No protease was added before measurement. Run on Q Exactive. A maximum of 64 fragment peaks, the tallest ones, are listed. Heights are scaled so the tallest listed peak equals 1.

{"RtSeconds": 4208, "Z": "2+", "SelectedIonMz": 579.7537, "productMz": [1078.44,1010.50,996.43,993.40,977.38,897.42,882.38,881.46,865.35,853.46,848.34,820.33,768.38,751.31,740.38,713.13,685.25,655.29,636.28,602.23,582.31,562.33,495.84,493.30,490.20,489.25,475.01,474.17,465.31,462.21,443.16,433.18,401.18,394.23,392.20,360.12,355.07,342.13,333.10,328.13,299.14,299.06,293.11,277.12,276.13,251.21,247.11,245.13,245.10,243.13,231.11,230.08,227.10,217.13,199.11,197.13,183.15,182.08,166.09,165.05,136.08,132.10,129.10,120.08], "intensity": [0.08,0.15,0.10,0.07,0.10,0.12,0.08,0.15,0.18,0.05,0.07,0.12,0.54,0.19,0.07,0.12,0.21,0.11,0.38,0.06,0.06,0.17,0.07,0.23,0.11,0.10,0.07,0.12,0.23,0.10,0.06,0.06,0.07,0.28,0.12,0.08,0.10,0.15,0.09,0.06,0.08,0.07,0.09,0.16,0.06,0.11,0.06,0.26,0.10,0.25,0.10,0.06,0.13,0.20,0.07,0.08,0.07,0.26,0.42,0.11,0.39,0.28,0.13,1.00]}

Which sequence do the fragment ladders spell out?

Converting the precursor at m/z 579.7537 (2+) to neutral mass gives 1157.493 Da.

b ladder, starting at 1.007 for a proton, read from the N-terminus:
b2 245.13: +244.12 = a gap, perhaps F + P, or L/I + M
b3 392.20: +147.07 = F
b4 489.25: +97.05 = P
b5 636.28: +147.03 = M(+15.99)
b6 751.31: +115.03 = D
b7 865.35: +114.04 = N
b8 993.40: +128.05 = Q
Taking water and the last b ion from MH+ leaves 147.09 = F

Result: <gap 244.12>FPM(ox)DNQF, incomplete where a mass is shown.

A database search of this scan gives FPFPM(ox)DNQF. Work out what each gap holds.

244.12 Da is FP, whose residues add up to 244.121.
The whole peptide comes to 1157.485 Da, against 1157.493 measured.

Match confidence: 0.99
Fragment matches:
166.09,y1
245.13,b2
392.20,b3
489.25,b4
636.28,b5
751.31,b6
865.35,b7
993.40,b8
276.13,y2-H2O
277.12,y2-NH3
848.34,b7-NH3
217.13,a2
360.12,int. PM(ox)D
474.17,int. PM(ox)DN
602.23,int. PM(ox)DNQ
120.08,immonium F